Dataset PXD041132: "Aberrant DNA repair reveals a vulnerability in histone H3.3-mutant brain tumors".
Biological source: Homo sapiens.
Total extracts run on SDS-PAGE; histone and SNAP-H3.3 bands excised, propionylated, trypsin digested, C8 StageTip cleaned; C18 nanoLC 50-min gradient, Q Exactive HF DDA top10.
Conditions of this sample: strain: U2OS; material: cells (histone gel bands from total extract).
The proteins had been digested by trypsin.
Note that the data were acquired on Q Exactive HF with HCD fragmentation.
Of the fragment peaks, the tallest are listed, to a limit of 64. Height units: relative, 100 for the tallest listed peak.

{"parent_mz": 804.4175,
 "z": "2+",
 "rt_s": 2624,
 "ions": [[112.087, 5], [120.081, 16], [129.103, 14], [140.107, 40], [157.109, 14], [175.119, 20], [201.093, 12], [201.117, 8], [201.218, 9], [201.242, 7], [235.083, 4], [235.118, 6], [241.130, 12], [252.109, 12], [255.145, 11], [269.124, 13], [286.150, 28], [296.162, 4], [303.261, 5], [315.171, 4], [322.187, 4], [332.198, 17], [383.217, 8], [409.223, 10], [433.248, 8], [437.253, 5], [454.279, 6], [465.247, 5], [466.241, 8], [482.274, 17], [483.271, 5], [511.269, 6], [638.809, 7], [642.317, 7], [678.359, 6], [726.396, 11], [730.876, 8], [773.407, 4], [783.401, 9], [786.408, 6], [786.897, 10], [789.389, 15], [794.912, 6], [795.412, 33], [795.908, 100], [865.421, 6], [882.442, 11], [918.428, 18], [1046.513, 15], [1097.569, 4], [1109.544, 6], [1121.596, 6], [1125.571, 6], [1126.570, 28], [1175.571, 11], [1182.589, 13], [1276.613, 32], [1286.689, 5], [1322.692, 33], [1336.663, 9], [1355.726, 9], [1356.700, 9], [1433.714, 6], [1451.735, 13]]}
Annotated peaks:
112.087 imm(R-NH3)
120.081 imm(F)
157.109 y1-H2O
175.119 y1
255.145 y2-NH3
269.124 b2-NH3
286.150 b2
409.223 y4-NH3
454.279 a4
465.247 b4-NH3
466.241 y5-NH3
482.274 b4
483.271 y5
726.396 b6
795.412 prec-H2O++
795.908 prec-NH3++
865.421 y10-NH3
882.442 y10
1097.569 a11
1109.544 y12-NH3
1125.571 b11
1126.570 y12
1182.589 b12
1322.692 y14
1336.663 b14
1433.714 b15
1451.735 y15
Assignment: REPVPFPSGSAGPGPR
Estimated probability: 0.99
Mods: none; Molecular formula: C71H110N22O21; Calculated monoisotopic mass: 1606.8216 Da; Bonds covered: 8 of 15; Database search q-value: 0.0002; Measured neutral mass: 1606.820 Da